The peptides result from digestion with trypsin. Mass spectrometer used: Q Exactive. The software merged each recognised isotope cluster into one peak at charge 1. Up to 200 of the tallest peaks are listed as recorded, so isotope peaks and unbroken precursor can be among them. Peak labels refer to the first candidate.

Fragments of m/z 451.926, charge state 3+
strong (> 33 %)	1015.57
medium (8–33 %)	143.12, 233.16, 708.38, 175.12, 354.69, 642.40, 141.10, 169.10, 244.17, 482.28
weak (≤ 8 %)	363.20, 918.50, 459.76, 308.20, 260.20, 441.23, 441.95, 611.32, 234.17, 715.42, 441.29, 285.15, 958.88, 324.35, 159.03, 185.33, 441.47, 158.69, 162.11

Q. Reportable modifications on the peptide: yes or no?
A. No, nothing to report.

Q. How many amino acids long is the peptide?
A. Peptide length = 13 residues.

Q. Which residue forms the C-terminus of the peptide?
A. R = arginine.

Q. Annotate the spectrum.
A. 175.12 = y1, 482.28 = y4, 611.32 = y5, 708.38 = y6, 354.69 = y6^2, 918.50 = y8, 459.76 = y8^2, 1015.57 = y9, 143.12 = a2, 141.10 = internal-PA-28, 169.10 = internal-PA, 308.20 = internal-PPL, 363.20 = internal-PAPP

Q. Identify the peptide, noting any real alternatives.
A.
1) GLPAPPLPEGLHR, probability 0.99

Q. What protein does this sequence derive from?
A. GHMP kinase C-terminal domain-containing protein (mvk-1, A0A8S4QB65), residues 281 to 293.